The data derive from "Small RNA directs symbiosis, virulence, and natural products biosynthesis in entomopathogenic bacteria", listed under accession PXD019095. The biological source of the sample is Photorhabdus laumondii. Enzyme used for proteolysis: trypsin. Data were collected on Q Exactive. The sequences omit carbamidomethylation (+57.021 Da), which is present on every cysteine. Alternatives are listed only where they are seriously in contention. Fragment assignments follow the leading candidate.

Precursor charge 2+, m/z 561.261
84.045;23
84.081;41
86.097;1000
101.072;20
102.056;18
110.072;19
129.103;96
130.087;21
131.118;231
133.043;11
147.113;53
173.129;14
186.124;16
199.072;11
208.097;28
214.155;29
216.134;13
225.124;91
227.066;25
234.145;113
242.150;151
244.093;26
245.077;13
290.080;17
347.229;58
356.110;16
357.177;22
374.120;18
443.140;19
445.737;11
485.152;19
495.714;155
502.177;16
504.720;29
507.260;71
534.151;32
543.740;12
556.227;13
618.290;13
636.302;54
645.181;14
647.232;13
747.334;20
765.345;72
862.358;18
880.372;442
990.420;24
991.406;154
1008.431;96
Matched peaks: 147.113 y1 +K; 234.145 y2 +S; 347.229 y3 +L; 507.260 y4 +C; 636.302 y5 +E; 765.345 y6 +E; 880.372 y7 +D; 1008.431 y8 +Q; 504.720 y8²⁺; 242.150 b2 +IQ; 357.177 b3 +D; 129.103 y1-H2O; 130.087 y1-NH3; 216.134 y2-H2O; 618.290 y5-H2O; 747.334 y6-H2O; 862.358 y7-H2O; 990.420 y8-H2O; 991.406 y8-NH3; 495.714 y8-H2O²⁺; 225.124 b2-NH3; 214.155 a2; 227.066 int(DE-H2O); 244.093 int(QD); 245.077 int(DE); 290.080 int(EC); 356.110 int(DEE-H2O); 374.120 int(DEE); 502.177 int(QDEE); 534.151 int(DEEC); 84.045 E-H2O immonium; 84.081 K-NH3 immonium; 86.097 L/I immonium; 101.072 Q immonium; 102.056 E immonium; 133.043 C(cam) immonium
Putative peptide: IQDEECLSK (0.99)
Elemental formula: C45H76N12O19S
Calculated monoisotopic mass: 1120.5070 Da
Explained intensity: 88%
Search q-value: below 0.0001
Precursor neutral mass: 1120.507 Da